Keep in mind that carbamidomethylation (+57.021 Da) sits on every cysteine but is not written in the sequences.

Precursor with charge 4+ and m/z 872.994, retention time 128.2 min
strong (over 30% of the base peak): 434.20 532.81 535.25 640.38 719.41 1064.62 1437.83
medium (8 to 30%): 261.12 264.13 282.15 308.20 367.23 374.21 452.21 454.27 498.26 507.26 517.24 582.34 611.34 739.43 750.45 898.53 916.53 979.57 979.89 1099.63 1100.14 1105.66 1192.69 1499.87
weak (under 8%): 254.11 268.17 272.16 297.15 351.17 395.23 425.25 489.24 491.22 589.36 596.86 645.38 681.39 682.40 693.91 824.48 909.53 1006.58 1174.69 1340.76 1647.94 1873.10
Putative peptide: VN(-nh3)GPTTPLATDLKPAVVSPPIPYIPAGAKPPTGLR
Est. probability: 0.35
Alternative assignments: something unlisted (confidence 0.65)
Observed mass: 3487.947 Da
Assignments:
y6	640.38
y11	1064.62
y11 2+	532.81
y12 2+	589.36
y13	1340.76
y14	1437.83
y14 2+	719.41
y16	1647.94
y16 2+	824.48
y17 3+	582.34
y18 2+	916.53
y22 2+	1099.63
y27 3+	909.53
y29 3+	979.57
b3	254.11
b4	351.17
b5	452.21
y20-H2O 2+	1006.58
b5-H2O	434.20
b6-H2O	535.25
internal PY	261.12
internal SPP-H2O	264.13
internal PAV	268.17
internal TGL	272.16
internal SPP	282.15
internal PAGA	297.15
internal PPI	308.20
internal PAVV	367.23
internal IPY	374.21
internal SPPI	395.23
internal PAGAK	425.25
internal DLKP	454.27
internal PLATD	498.26
internal PLATDL	611.34
internal PPIPYI	681.39
y22 2+ iso1	1100.14

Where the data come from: Source species: Caenorhabditis elegans. Recorded for this sample: material: whole animals, neuronal proteins labelled by TurboID; genotype: pan-neuronal pkc-1(A160E) gain of function; pan-neuronal TurboID; time: young adult; extract: streptavidin-enriched proteins, total peptides. The digesting enzyme was trypsin. MS instrument: Q Exactive HF | fragmentation: HCD.